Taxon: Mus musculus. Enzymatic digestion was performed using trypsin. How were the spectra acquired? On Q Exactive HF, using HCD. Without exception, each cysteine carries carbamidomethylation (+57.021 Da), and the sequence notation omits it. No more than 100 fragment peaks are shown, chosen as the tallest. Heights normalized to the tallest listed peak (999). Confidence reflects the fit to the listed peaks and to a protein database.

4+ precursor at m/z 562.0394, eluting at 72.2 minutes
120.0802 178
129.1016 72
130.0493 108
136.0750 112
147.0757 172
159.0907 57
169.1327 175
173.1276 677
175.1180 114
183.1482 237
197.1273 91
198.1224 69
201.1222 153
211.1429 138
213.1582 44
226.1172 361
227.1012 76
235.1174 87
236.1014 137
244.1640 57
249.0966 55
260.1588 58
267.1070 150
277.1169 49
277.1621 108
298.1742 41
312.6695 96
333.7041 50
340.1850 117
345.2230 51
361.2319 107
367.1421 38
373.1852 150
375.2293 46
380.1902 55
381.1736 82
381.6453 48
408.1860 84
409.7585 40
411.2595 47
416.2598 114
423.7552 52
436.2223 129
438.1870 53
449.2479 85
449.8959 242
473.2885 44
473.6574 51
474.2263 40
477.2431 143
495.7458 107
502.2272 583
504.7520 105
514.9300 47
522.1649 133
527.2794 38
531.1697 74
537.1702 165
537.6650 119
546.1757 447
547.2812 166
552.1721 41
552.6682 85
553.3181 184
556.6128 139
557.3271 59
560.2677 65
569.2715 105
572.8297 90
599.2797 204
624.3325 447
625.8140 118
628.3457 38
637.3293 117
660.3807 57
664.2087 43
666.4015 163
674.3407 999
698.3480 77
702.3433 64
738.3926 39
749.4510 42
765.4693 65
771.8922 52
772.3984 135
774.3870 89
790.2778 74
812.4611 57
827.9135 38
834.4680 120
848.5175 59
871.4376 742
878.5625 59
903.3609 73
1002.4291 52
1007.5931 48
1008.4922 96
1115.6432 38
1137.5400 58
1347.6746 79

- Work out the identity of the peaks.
  175.1180: y1 +R, 345.2230: y3 +VA, 637.3293: y5 +YE, 774.3870: y6 +H, 871.4376: y7 +P, 436.2223: y7^2+, 1008.4922: y8 +H, 504.7520: y8^2+, 1137.5400: y9 +E, 569.2715: y9^2+, 625.8140: y10^2+ +L, 1347.6746: y11 +P, 674.3407: y11^2+, 449.8959: y11^3+, 772.3984: y13^2+ +PV, 201.1222: b2 +SL, 298.1742: b3 +P, 702.3433: b6 +QFE, 495.7458: y8-H2O^2+, 560.2677: y9-H2O^2+, 827.9135: y14-H2O^2+, 173.1276: a2, 340.1850: PLE internal, 373.1852: PQF internal, 380.1902: LEH internal, 477.2431: PLEH internal, 502.2272: PQFE internal, 599.2797: PQFEP internal, 698.3480: PQFEPV internal, 120.0802: immonium F, 136.0750: immonium Y

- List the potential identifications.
  SLPQFEPVPLEHPHYEVAR
Assignment confidence: confident, 99%

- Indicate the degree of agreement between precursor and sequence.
  -1.9 ppm, based on a calculated m/z of 562.0405.

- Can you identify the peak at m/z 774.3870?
  m/z 774.3870 is assigned as y6, that is, the last 6 residues (HYEVAR), charge 1+.

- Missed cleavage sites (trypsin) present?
  There are none.